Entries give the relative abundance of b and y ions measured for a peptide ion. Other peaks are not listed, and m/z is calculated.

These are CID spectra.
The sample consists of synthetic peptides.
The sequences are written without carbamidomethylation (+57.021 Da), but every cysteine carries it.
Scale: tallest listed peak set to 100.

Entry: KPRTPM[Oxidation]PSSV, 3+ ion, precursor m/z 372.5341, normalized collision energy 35
118.086 3 y1
205.118 2 y2
226.155 1 b2
242.156 1 b4++
292.150 1 y3
364.200 1 b6++
382.256 1 b3
389.203 1 y4
412.726 1 b7++
456.242 7 b8++
483.304 1 b4
494.250 1 y9++
499.758 100 b9++
727.392 1 b6
734.339 1 y7
911.477 1 b8

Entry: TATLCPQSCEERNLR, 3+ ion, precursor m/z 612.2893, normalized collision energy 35
173.092 1 b2
175.119 1 y1
274.140 3 b3
279.677 1 y4++
288.203 1 y2
344.198 1 y5++
387.224 2 b4
402.246 1 y3
408.720 1 y6++
488.735 1 y7++
532.251 2 y8++
547.254 3 b5
558.347 1 y4
596.280 1 y9++
644.807 100 y10++
687.390 1 y5
717.311 1 b12++
724.822 56 y11++
772.366 1 b7
774.333 1 b13++
781.364 47 y12++
816.432 1 y6
831.888 90 y13++
859.398 1 b8
867.406 2 y14++
976.463 1 y7
1148.471 1 b10
1277.514 1 b11

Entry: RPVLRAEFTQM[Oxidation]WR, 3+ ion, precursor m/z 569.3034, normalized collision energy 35
175.119 9 y1
177.118 1 b3++
233.660 4 b4++
254.161 3 b2
254.620 3 y3++
318.650 2 y4++
347.230 7 b6++
353.230 3 b3
361.198 12 y2
369.174 7 y5++
411.751 27 b7++
442.708 9 y6++
466.314 7 b4
485.285 4 b8++
507.229 8 y7++
508.234 11 y3
535.809 21 b9++
542.748 100 y8++
599.838 6 b10++
620.798 4 y9++
636.292 16 y4
673.356 30 b11++
677.340 8 y10++
693.452 7 b6
737.340 19 y5
766.396 21 b12++
775.401 86 y12++
822.494 5 b7
884.408 15 y6
1013.451 2 y7
1084.488 3 y8

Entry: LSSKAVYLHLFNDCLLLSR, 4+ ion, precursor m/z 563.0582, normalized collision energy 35
175.119 3 y1
188.121 1 y3++
201.123 1 b2
244.663 13 y4++
262.151 13 y2
288.155 1 b3
301.205 3 y5++
375.213 68 b7++
375.235 68 y3
381.221 3 y6++
416.250 3 b4
420.576 2 b11+++
431.755 2 b8++
438.734 2 y7++
458.591 2 b12+++
463.243 2 y11+++
487.287 3 b5
488.319 76 y4
495.755 4 y8++
496.933 21 b13+++
500.938 2 y12+++
550.277 28 b14+++
556.827 11 b10++
586.356 2 b6
588.315 45 y14+++
601.403 17 y5
625.666 47 b16+++
625.832 47 y10++
630.361 3 b11++
663.361 13 b17+++
683.703 2 y17+++
687.382 6 b12++
692.371 6 b18+++
694.361 4 y11++
712.714 6 y18+++
744.896 11 b13++
749.419 2 b7
761.434 2 y6
832.435 1 y13++
862.503 1 b8
876.461 1 y7
881.969 100 y14++
917.488 1 y15++
937.995 6 b16++
990.504 1 y8
994.537 1 b17++
999.562 1 b9
1112.646 1 b10
1488.785 1 b13